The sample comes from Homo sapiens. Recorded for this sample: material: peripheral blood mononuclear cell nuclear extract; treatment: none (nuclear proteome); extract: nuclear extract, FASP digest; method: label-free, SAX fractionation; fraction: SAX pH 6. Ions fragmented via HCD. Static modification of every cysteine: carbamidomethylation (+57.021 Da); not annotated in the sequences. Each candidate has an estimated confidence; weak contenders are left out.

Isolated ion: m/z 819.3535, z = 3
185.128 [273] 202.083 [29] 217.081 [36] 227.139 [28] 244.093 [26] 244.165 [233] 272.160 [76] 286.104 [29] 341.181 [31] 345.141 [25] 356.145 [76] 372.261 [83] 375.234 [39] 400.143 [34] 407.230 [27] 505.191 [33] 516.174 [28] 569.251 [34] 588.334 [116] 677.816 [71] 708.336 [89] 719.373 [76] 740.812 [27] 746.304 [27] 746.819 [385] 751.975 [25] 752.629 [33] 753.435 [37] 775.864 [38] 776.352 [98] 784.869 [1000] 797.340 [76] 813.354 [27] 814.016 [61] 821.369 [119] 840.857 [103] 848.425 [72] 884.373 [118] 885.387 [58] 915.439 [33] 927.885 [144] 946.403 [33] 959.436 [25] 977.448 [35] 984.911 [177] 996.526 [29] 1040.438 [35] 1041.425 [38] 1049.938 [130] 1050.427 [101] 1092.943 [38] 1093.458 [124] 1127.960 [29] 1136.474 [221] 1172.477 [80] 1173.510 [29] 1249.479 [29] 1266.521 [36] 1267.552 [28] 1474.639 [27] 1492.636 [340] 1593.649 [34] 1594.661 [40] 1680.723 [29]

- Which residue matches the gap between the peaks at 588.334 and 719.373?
  Here the gap is 131.039, a match for methionine (M) with its residue mass of 131.040.

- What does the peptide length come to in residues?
  It has 22 residues.

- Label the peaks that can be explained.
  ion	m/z
y_2	244.17
y_3	372.26
y_5	588.33
y_6	719.37
y_7	848.43
y_8	977.45
y_9^2+	569.25
y_10	1266.52
y_12	1492.64
y_12^2+	746.82
y_13	1593.65
y_13^2+	797.34
y_14	1680.72
y_14^2+	840.86
y_15^2+	884.37
y_16^2+	927.89
y_17^2+	984.91
y_19^2+	1092.94
y_20^2+	1136.47
b_2	185.13
b_3	272.16
b_8	776.35
y_2-17	227.14
y_8-18	959.44
y_12-18	1474.64
y_18-18^2+	1040.44
y_20-17^2+	1127.96
b_4-18	341.18
b_10-18	946.40
b_12-17	1173.51
parent-18^3+	813.35
NS internal	202.08
SE internal	217.08
EN internal	244.09
PEE internal	356.15
PEEC internal	516.17
y_13 isotope	1594.66

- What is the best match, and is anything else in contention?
  LASSENSSSTPEECEEMSEKPK, 99%

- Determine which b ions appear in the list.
  b2, b3 and b8.

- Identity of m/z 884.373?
  The ion observed at m/z 884.373 is y_15^2+. It represents the last 15 residues (SSTPEECEEMSEKPK), charge 2+.

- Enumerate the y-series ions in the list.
  y2, y3, y5, y6, y7, y8, y9, y10, y12, y13, y14, y15, y16, y17, y19 and y20.

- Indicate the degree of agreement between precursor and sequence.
  Theory gives m/z 819.3528; the error is then +0.8 ppm.